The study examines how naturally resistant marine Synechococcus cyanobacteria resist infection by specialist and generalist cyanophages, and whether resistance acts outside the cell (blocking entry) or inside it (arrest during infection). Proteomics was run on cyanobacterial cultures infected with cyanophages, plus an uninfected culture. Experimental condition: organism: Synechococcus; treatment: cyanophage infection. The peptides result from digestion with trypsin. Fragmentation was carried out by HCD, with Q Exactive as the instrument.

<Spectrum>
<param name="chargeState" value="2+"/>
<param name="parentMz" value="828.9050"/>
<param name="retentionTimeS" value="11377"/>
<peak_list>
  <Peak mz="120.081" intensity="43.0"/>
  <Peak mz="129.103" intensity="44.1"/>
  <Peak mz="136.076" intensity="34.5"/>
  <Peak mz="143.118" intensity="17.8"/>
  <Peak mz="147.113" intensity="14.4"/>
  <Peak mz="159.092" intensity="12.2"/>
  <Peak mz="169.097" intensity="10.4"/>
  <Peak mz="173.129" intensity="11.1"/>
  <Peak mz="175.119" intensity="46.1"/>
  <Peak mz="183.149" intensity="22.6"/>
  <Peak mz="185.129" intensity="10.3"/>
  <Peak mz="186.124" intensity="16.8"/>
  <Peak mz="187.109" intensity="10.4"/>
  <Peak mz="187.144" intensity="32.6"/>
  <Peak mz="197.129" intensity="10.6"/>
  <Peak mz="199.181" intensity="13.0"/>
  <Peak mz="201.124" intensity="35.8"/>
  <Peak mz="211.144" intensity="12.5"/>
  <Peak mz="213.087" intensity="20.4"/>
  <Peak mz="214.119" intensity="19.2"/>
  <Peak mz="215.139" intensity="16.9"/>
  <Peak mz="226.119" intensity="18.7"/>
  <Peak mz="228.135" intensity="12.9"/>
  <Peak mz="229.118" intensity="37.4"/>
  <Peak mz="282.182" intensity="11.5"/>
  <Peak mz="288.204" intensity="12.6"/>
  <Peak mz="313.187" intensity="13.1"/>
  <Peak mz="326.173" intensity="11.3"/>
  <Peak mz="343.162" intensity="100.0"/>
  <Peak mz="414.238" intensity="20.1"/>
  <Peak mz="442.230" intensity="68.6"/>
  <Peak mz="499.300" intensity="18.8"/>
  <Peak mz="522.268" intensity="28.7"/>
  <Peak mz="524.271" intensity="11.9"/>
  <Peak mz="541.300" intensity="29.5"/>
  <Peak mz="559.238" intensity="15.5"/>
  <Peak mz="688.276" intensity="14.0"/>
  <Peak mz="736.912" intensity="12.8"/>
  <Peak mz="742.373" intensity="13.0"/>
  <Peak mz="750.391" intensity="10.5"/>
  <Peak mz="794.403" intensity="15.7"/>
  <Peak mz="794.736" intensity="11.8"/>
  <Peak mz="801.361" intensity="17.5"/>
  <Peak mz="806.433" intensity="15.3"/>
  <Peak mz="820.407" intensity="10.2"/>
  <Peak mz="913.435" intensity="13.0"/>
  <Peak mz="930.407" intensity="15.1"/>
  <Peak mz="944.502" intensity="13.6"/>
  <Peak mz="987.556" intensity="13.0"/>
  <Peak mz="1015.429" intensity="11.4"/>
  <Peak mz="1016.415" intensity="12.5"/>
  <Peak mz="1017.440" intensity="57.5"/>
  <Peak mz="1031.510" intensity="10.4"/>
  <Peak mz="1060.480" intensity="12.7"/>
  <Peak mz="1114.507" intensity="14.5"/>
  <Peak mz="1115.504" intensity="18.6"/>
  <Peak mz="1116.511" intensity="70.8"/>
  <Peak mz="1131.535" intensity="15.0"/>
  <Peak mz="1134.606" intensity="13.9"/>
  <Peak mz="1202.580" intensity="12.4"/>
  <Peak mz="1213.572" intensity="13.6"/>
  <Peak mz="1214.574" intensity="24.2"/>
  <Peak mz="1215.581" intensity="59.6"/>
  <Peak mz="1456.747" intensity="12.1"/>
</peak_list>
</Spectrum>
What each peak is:
- y1, 175.119
- y4, 559.238
- y5, 688.276
- y6, 801.361
- y7, 930.407
- y8, 1017.440
- y9, 1116.511
- y10, 1215.581
- b2, 229.118
- b3, 343.162
- b4, 442.230
- b5, 541.300
- b5-NH3, 524.271
- a2, 201.124
- a4, 414.238
- internal-VS-H2O, 169.097
- internal-NV-CO, 186.124
- internal-VS, 187.109
- internal-NV, 214.119
- internal-LN, 228.135
- internal-NVV, 313.187
Proposed sequence: DLNVVVSELEAC[+57.0215]H[+15.9949]R (likely)
Observed mass: 1655.795 Da